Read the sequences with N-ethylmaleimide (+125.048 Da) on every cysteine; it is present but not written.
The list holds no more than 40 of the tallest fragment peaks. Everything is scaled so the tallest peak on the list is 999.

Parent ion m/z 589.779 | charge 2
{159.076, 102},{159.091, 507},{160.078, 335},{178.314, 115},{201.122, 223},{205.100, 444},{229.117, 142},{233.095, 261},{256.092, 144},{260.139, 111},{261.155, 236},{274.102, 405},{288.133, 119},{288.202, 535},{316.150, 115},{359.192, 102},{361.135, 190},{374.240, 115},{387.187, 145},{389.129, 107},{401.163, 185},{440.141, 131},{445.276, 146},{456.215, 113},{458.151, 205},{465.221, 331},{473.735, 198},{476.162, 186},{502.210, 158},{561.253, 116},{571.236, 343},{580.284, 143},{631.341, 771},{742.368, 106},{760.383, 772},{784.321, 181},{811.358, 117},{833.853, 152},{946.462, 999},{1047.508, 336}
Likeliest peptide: MTWEGEALGGK
P(correct): 0.99
Runners-up: -
PTMs: none
Chemical formula: C51H79N13O17S
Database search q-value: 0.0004
Residues whose order the peaks leave open: G5-E6, G9-K11
Identified fragments:
159.091 → immonium W
205.100 → a2+
233.095 → b2+
260.139 → TW-CO internal
261.155 → y3+
288.133 → TW internal
374.240 → y4+
401.163 → b3-H2O+
445.276 → y5+
465.221 → y9-NH3++
473.735 → y9++
631.341 → y7+
742.368 → y8-H2O+
760.383 → y8+
946.462 → y9+
1047.508 → y10+

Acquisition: The study's record names Yarrowia lipolytica and Rhodotorula toruloides. Sample conditions: strain: IFO0880; material: cells; method: label-free data-dependent acquisition, Orbitrap Fusion Lumos. Digestion enzyme: trypsin. Acquired with HCD fragmentation.